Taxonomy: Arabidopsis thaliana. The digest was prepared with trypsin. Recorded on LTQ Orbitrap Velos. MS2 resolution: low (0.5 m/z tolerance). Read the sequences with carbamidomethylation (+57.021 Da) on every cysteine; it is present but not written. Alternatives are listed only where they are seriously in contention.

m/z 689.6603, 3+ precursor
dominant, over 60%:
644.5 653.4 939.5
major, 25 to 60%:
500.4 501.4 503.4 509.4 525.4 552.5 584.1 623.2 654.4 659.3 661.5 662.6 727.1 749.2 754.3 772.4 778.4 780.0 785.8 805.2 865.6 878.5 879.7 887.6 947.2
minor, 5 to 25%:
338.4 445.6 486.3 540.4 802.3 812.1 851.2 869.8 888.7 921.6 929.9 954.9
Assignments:
  939.5 y8
  887.6 b8
  947.2 b17(2+)
  772.4 b7
  501.4 b4
  525.4 y9-H2O(2+)
  865.6 b16(2+) or y7-NH3
  888.7 b8 13C
  921.6 y8-H2O
  338.4 y2
Ranked matches: {"[Delta:H(2)C(2)]-VFEVSLADLQGDEDNAYR": "40%", "other": "60%"}